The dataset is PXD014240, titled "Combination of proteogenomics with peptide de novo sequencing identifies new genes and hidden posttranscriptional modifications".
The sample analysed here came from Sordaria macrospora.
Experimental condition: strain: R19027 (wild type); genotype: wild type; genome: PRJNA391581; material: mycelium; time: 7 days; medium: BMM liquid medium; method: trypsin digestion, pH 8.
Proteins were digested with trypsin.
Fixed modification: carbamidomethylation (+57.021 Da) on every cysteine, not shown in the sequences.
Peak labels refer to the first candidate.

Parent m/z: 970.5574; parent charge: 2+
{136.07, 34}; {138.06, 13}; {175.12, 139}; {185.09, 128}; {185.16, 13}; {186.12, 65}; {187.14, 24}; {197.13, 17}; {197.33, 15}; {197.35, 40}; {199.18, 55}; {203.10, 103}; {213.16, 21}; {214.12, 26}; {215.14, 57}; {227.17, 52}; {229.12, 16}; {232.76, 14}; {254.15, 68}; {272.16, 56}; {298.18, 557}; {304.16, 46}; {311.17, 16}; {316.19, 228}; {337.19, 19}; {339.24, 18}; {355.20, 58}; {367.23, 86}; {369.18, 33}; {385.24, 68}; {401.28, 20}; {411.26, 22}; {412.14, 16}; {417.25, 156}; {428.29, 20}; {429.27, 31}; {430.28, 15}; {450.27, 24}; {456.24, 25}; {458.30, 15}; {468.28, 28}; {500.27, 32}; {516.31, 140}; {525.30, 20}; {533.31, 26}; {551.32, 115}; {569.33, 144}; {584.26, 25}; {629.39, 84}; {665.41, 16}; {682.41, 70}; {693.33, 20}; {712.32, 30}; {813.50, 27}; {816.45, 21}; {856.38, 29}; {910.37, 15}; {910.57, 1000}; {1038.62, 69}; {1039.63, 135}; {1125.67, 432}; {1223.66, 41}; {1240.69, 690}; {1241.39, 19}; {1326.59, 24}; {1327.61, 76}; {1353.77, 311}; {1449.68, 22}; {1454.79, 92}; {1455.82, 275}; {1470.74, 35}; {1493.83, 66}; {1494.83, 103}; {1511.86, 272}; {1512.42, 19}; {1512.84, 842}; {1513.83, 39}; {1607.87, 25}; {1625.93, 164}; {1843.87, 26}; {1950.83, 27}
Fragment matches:
y1 175.12
y2 304.16
y3 417.25
y4 516.31
y5 629.39
y8 910.57
y9 1038.62
y10 1125.67
y11 1240.69
y12 1353.77
y13 1454.79
y14 1511.86
b2 203.10
b3 316.19
b4 429.27
y11-17 1223.66
y14-18 1493.83
y14-17 1494.83
y15-17 1607.87
b2-18 185.09
b3-18 298.18
b4-18 411.26
b5-18 468.28
b6-18 569.33
b7-18 682.41
a4 401.28
internal-LV-28 185.16
internal-TL-28 187.14
internal-TL-18 197.13
internal-LL-28 199.18
internal-LV 213.16
internal-TL 215.14
internal-LL 227.17
internal-ID 229.12
internal-LGT-18 254.15
internal-LGT 272.16
internal-TLLG 385.24
Candidate: TTLLGTIDSQPALLVLER
ID confidence: high, 99%
PTMs: none | Error: +0.6 ppm | Intensity explained: 67% | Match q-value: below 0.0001 | From protein: Scavenger mRNA decapping enzyme (SMACR_07057, A0A8S8ZF18) | Taxon: Sordaria macrospora | Residues the ladder does not order: P11-L13